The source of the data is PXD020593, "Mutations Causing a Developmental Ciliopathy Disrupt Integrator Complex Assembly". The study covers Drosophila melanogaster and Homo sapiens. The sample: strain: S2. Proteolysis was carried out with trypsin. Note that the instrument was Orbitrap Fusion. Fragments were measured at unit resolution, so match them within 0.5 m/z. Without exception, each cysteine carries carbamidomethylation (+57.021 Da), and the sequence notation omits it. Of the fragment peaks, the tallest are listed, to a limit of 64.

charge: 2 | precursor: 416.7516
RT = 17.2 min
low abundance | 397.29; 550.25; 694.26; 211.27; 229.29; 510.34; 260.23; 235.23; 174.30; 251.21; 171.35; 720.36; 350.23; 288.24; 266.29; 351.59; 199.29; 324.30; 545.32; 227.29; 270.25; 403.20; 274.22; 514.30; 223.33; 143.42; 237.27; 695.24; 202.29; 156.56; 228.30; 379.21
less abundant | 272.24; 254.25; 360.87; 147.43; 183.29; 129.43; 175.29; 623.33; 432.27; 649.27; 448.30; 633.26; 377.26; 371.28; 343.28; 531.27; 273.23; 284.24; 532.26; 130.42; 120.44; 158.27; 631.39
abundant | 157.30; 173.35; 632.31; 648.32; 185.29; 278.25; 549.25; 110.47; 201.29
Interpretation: ALVTAVMK (almost certain, 99%)
Modifications: none
Calculated mass: 831.4888 Da
Precursor mass error: -0.2 ppm
From protein: Integrator complex subunit 2 (IntS2, Q9VX31)
Position in protein: 1093-1100
Taxon: Drosophila melanogaster
Ions assigned:
ion	m/z
a2	157.30
b2	185.29
y2-H2O	260.23
b3-H2O	266.29
y2	278.25
b3	284.24
y3	377.26
y4	448.30
y5	549.25
y5+i	550.25
y6-NH3	631.39
y6	648.32
y6+i	649.27